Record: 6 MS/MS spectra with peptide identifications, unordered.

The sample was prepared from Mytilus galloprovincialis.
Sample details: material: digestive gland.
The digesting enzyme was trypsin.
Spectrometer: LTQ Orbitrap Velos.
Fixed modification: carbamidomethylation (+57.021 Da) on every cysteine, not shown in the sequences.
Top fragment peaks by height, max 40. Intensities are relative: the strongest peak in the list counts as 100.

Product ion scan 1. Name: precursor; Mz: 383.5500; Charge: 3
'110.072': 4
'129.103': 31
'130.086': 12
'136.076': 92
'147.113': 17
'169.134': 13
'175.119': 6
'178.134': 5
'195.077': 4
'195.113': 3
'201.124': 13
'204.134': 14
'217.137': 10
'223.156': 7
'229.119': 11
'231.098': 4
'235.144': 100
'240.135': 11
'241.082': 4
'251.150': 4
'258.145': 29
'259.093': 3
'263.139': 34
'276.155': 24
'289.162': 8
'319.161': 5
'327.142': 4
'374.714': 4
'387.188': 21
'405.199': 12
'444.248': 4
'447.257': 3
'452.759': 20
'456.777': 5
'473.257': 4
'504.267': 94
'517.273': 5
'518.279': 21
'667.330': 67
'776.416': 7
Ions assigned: {"129.103": "y1-H2O", "518.279": "y9^2", "452.759": "y8^2", "147.113": "y1", "204.134": "y2", "130.086": "y1-NH3", "217.137": "a2", "776.416": "y7", "319.161": "y3", "473.257": "b8^2", "444.248": "y8-NH3^2", "447.257": "y4"}
Call: LMKESIKDGK
Probability: 99%
PTMs: none; Formula: C49H89N13O16S; Calculated monoisotopic mass: 1147.6271 Da; Protein match: Tetraspanin (MGAL_10B080476, A0A8B6HS44); Organism: Mytilus galloprovincialis

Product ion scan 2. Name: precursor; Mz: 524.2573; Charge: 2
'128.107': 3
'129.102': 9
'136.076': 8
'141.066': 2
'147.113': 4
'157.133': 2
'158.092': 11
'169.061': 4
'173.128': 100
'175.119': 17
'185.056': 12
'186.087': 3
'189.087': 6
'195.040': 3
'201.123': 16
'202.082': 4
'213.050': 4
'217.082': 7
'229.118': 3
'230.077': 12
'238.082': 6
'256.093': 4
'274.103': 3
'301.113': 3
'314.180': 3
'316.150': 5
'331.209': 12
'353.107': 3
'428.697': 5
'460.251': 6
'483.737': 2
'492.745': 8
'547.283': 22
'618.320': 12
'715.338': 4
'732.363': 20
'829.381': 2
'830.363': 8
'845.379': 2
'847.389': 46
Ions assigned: {"173.128": "a2", "847.389": "y8", "547.283": "y5", "732.363": "y7", "175.119": "y1", "201.123": "b2", "331.209": "y3", "230.077": "DN internal", "618.320": "y6", "158.092": "y1-NH3", "830.363": "y8-NH3", "217.082": "SE internal", "189.087": "SE-CO internal", "460.251": "y4", "316.150": "b3", "256.093": "SEG-H2O internal", "715.338": "y7-NH3", "202.082": "DN-CO internal", "274.103": "SEG internal", "229.118": "LD internal", "314.180": "y3-NH3", "186.087": "NA internal", "301.113": "DNA internal", "829.381": "y8-H2O"}
Call: SLDNASEGVR
Probability: 99%
PTMs: none; Formula: C41H70N14O18; Calculated monoisotopic mass: 1046.4993 Da; Protein match: Uncharacterized protein (MGAL_10B052719, A0A8B6DFE7); Organism: Mytilus galloprovincialis

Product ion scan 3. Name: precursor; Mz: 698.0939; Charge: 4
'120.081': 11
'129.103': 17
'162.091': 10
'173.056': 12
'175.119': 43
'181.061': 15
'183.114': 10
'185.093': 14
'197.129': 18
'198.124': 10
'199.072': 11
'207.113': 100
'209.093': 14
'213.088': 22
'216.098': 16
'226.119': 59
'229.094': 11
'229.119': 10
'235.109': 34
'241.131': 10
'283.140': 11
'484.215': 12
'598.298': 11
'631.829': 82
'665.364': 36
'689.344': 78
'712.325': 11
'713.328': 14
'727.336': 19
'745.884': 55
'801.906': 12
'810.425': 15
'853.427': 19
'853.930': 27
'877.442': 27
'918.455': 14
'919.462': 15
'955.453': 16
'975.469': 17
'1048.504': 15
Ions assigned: {"631.829": "y11^2", "689.344": "y12^2", "226.119": "b2-H2O", "745.884": "y13^2", "175.119": "y1", "665.364": "y5", "853.930": "y15^2 13C", "877.442": "y7", "213.088": "PD internal", "853.427": "y15^2", "727.336": "b7", "975.469": "y17^2", "216.098": "SQ internal", "955.453": "b9", "185.093": "PD-CO internal", "484.215": "PQGSN internal", "173.056": "DG internal", "120.081": "imm(F)", "283.140": "PQG internal", "162.091": "b3-H2O^2", "229.119": "ID internal"}
Call: DKPQGSNIDESQLDGATRPDFTLER
Probability: 90%
PTMs: none; Formula: C116H185N35O45; Calculated monoisotopic mass: 2788.3264 Da

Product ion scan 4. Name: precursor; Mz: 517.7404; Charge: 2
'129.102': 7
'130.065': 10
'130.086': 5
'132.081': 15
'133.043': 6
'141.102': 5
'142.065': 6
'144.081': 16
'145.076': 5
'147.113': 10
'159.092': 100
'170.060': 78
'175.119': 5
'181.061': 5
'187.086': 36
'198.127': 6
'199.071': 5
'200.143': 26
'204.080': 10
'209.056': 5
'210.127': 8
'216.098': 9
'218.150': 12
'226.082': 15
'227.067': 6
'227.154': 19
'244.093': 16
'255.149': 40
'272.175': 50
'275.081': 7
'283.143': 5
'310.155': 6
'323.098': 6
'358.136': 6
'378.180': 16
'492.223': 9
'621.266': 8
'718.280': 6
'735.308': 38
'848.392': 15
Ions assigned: {"159.092": "imm(W)", "272.175": "a2", "735.308": "y6", "244.093": "NE internal", "378.180": "y3", "848.392": "y7", "226.082": "NE-H2O internal", "218.150": "y2", "147.113": "y1", "492.223": "y4", "216.098": "NE-CO internal", "621.266": "y5", "275.081": "NC internal", "129.102": "y1-H2O", "718.280": "y6-NH3", "358.136": "NEN internal", "133.043": "imm(C(cam))", "130.086": "y1-NH3"}
Call: WINENCAK
Probability: 99%
PTMs: only the fixed ones; Formula: C44H67N13O14S; Calculated monoisotopic mass: 1033.4651 Da; Protein match: Adenosylhomocysteinase (MGAL_10B091492, A0A8B6DSL8); Organism: Mytilus galloprovincialis

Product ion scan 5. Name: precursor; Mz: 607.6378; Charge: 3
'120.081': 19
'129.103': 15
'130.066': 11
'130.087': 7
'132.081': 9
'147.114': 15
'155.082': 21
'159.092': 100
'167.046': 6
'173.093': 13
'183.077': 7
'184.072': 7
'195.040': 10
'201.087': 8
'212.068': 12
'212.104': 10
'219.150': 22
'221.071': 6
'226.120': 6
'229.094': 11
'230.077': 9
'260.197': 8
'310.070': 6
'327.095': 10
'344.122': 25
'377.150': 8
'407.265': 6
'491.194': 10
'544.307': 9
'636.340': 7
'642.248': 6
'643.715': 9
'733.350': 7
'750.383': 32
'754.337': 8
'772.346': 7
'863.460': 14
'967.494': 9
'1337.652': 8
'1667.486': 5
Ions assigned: {"159.092": "imm(W)", "750.383": "y6", "344.122": "NND internal", "120.081": "imm(F)", "147.114": "y1", "129.103": "y1-H2O", "863.460": "y7", "173.093": "a2", "229.094": "NN internal", "230.077": "DN internal", "201.087": "b2", "754.337": "b7-H2O", "260.197": "y2", "636.340": "y5", "183.077": "b2-H2O", "130.087": "y1-NH3", "772.346": "b7", "733.350": "y6-NH3", "407.265": "y3"}
Call: EAVKDDNWLNNDFIK
Probability: 99%
PTMs: none; Formula: C81H121N21O27; Calculated monoisotopic mass: 1819.8741 Da; Protein match: Malate dehydrogenase (MGAL_10B049307, Q3S892); Organism: Mytilus galloprovincialis

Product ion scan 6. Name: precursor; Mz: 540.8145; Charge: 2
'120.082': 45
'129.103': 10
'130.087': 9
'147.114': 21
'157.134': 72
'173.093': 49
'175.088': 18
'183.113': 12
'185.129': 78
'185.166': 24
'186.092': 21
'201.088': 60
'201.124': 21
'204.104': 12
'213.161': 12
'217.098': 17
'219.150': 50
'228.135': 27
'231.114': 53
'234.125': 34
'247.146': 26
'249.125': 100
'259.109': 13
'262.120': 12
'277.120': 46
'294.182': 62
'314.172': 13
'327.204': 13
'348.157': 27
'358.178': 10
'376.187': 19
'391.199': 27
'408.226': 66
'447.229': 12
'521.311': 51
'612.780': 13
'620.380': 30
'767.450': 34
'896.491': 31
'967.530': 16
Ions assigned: {"249.125": "EF-CO internal", "185.129": "b2", "157.134": "a2", "408.226": "y3", "294.182": "y2", "201.088": "AE internal", "521.311": "y4", "219.150": "FV-CO internal", "173.093": "AE-CO internal", "277.120": "EF internal", "120.082": "imm(F)", "234.125": "NF-CO internal", "767.450": "y6", "896.491": "y7", "620.380": "y5", "348.157": "AEF internal", "228.135": "IN internal", "391.199": "y3-NH3", "247.146": "FV internal", "185.166": "VI-CO internal", "147.114": "y1", "376.187": "EFV internal", "967.530": "y8", "327.204": "VIN internal", "314.172": "b3", "259.109": "EF-H2O internal", "262.120": "NF internal", "213.161": "VI internal", "447.229": "AEFV internal", "129.103": "y1-H2O", "358.178": "EFV-H2O internal", "130.087": "y1-NH3"}
Call: LAEFVINFK
Probability: 99%
PTMs: none; Formula: C53H81N11O13; Calculated monoisotopic mass: 1079.6015 Da; Protein match: Uncharacterized protein (MGAL_10B064201, A0A8B6GK39); Organism: Mytilus galloprovincialis